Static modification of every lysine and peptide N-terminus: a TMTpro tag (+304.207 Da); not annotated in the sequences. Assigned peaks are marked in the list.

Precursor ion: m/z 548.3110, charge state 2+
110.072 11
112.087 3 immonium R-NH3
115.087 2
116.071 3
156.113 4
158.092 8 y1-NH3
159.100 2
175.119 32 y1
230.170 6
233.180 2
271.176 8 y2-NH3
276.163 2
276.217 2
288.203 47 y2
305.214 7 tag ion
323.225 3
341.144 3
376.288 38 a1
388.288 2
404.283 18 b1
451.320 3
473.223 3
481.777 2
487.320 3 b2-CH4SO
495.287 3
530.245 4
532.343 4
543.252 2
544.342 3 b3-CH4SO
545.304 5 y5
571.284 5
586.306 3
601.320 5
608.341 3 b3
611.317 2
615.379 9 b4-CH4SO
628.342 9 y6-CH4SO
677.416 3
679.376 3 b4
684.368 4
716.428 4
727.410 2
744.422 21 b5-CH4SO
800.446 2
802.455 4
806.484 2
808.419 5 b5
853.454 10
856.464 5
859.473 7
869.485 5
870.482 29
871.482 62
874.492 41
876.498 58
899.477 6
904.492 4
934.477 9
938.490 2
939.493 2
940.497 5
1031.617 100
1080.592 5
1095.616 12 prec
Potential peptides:
* VM[+15.9949]GAELR (about even)
* VM[+15.9949]GAEIR (about even)
Precursor neutral mass: 1094.607 Da

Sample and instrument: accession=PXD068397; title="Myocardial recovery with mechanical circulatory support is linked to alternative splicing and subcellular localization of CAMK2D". The biological source of the sample is Homo sapiens. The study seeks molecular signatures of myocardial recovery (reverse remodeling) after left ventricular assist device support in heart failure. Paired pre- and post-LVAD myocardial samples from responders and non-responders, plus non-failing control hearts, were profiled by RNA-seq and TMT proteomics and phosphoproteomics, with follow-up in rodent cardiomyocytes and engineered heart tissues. The peptides come from proteins digested with trypsin. The experiment used Q Exactive HF-X as its mass spectrometer. Peaks come from MaxQuant's processed lists, in which most multiply charged fragments are given as 1+.